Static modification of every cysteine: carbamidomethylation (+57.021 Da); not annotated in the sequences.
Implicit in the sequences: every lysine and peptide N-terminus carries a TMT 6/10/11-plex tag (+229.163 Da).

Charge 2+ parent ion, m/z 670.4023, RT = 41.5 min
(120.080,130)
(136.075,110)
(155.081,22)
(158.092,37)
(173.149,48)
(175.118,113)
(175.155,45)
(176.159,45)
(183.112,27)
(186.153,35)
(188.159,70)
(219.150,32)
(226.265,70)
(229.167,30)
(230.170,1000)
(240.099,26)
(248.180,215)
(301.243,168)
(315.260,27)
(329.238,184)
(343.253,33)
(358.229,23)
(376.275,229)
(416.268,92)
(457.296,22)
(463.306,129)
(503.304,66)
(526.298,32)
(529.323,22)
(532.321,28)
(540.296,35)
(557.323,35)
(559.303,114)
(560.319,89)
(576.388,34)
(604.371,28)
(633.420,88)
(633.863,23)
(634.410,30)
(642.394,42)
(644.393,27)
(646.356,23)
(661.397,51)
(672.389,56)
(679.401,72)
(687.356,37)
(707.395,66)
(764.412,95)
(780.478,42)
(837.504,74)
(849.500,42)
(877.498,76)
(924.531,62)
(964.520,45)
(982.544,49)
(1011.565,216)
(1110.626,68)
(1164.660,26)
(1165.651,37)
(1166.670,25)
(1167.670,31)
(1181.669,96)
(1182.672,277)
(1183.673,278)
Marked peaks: imm(F) (120.080); whole tag (230.170); a(1) (301.243); b(1) (329.238); y(1) (376.275); b(2) (416.268); y(2) (463.306); b(3) (503.304); b(4) (560.319); y(3) (576.388); y(4) (633.420); prec-18^2 (661.397); b(5) (707.395); b(6) (764.412); y(5) (780.478); y(6) (837.504); a(7) (849.500); b(7) (877.498); y(7) (924.531); b(8) (964.520); y(8) (1011.565)
Possible sequences:
1. VSSGFGLSK (confidence 0.99)
Molecular formula: C55[13C]8H104N12[15N]2O17; Theoretical neutral mass: 1338.7913 Da; Backbone bonds with an ion: 8 of 8; Protein match: WD repeat and FYVE domain-containing protein 3 (WDFY3, Q8IZQ1); Position in protein: 2276-2284; Protein's organism: Homo sapiens

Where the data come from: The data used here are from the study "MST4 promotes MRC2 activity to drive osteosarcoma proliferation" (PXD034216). Source species: Homo sapiens. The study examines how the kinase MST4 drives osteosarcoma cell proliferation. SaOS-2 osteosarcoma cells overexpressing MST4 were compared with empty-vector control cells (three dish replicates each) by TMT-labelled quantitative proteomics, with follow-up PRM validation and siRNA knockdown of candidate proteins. Conditions of this sample: strain: SaOS-2; material: osteosarcoma cells; tmt mix: MST4 overexpression and empty vector control, three replicates each. Digestion protease: trypsin. Measured on Orbitrap Fusion (HCD).